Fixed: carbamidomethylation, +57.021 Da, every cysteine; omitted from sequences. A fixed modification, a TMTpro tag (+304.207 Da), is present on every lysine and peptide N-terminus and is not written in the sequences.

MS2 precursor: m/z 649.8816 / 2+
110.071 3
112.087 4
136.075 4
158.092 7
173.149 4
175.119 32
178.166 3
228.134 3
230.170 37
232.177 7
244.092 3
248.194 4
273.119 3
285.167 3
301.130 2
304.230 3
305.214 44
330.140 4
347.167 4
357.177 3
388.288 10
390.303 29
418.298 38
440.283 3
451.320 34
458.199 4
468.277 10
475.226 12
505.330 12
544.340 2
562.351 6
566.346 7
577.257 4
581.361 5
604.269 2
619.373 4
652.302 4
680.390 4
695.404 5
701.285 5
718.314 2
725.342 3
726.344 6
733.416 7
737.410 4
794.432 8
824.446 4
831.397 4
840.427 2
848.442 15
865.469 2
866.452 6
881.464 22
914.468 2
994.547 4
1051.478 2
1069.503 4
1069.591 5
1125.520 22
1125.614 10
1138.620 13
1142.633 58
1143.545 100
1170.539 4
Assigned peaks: 451.320 y1 +K, 566.346 y2 +D, 680.390 y3 +N, 737.410 y4 +G, 794.432 y5 +G, 881.464 y6 +S, 418.298 b1 +I, 505.330 b2 +S, 562.351 b3 +G, 619.373 b4 +G, 733.416 b5 +N, 848.442 b6 +D, 544.340 b3-H2O, 390.303 a1, 305.214 whole tag
Shortlist:
#1 ISGGNDK (confident)
Formula: C43[13C]14H97N11[15N]4O18
Calculated mass: 1297.7487 Da
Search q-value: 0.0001
Source protein: Small ribosomal subunit protein eS6 (Rps6, P62754)
Stretches of unproven order: none

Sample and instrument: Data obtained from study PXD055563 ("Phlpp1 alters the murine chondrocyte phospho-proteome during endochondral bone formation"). The sample material stems from Mus musculus. Sample details: material: chondrocytes; extract: total protein (unenriched); fraction: 07. The proteins were cleaved with trypsin. What were the spectra measured on? Orbitrap Fusion Lumos.